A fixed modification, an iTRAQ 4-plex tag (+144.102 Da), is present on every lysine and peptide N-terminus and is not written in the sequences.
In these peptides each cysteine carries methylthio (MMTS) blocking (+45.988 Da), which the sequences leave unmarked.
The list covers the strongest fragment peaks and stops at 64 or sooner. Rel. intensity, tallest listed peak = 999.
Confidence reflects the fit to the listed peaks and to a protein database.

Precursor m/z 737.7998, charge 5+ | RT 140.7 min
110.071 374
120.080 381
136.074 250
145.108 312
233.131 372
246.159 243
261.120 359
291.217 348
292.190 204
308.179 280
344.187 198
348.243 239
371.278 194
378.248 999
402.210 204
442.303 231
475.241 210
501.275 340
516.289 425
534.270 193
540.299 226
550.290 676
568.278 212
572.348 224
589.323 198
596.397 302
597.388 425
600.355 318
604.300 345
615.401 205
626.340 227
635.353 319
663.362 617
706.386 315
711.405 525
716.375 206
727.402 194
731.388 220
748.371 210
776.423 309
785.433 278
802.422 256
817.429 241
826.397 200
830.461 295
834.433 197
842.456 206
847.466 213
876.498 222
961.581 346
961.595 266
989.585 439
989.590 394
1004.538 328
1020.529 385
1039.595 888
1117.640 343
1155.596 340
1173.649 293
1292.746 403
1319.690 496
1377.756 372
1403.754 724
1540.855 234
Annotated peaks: 110.071 imm(H); 120.080 imm(F); 136.074 imm(Y); 145.108 intact tag; 291.217 y1; 378.248 y2; 550.290 y4; 706.386 y6; 785.433 y14-H2O++; 817.429 y7-NH3; 834.433 y7; 842.456 b12++; 1004.538 y9; 1117.640 y10
Best match: GM[Oxidation]RDKVPSFTFITSEPYIGHLGIQGVGDSK
Posterior probability: 85%
Chemical formula: C157[13C]9H262N41[15N]3O48S
Monoisotopic mass: 3683.9347 Da
Error: +7.6 ppm
Explained intensity: 25%
Backbone bonds with an ion: 8 of 29
Order not fixed by the main ion series: G1-I12, T13-H20, G22-I23, G25-V26, G27-D28

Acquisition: The sample was obtained from Acidithiobacillus ferrooxidans ATCC 53993. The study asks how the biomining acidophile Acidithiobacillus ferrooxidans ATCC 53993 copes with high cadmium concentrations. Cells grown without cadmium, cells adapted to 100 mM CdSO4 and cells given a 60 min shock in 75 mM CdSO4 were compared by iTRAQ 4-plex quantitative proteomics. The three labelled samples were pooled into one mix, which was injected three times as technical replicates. Conditions of this sample: strain: ATCC 53993; material: cells; itraq mix: control (114), adapted to 100 mM CdSO4 (115), 60 min shock in 75 mM CdSO4 (116). Protein cleavage by trypsin. The data come from TripleTOF 5600.